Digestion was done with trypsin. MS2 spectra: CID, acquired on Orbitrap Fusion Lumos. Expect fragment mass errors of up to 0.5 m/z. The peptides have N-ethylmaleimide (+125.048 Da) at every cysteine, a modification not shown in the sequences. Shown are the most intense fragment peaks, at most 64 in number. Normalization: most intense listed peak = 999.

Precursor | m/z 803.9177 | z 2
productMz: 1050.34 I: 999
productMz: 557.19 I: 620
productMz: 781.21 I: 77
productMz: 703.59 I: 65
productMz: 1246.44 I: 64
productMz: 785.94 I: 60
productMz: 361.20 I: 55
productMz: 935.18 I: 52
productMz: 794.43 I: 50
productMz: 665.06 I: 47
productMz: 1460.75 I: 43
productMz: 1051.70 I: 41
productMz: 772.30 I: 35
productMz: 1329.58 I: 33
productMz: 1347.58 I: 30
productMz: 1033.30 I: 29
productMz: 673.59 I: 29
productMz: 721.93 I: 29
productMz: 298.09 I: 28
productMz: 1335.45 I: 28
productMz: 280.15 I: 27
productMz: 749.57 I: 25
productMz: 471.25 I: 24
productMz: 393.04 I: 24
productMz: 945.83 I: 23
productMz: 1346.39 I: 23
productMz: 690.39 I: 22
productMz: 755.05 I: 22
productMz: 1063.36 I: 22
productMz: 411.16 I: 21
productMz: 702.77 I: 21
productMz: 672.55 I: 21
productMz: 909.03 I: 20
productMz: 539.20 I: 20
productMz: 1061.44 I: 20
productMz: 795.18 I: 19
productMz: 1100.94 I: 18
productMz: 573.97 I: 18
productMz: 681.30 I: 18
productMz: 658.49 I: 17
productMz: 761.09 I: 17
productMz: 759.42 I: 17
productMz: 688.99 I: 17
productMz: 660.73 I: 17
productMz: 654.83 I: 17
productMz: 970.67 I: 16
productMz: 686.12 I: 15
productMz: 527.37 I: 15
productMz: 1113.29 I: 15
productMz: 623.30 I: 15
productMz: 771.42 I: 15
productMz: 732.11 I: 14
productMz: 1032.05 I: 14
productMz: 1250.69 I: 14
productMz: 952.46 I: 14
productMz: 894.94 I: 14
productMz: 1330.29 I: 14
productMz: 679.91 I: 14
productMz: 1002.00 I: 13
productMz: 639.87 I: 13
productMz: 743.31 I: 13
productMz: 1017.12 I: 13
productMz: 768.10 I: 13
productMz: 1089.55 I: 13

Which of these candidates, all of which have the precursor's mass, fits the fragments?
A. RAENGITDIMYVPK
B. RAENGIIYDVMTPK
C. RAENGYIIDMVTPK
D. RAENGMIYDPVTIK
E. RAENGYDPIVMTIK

D.

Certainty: 99%
Matched peaks: y3+ = 361.20 | y5+ = 557.19 | y6+ = 672.55 | y12++ = 690.39 | b4+ = 471.25 | b7+ = 772.30 | b8+ = 935.18 | b9+ = 1050.34 | b11+ = 1246.44 | b12+ = 1347.58 | b13+ = 1460.75 | y5-H2O+ = 539.20 | y9-H2O+ = 1061.44 | b9-NH3+ = 1033.30 | b12-H2O+ = 1329.58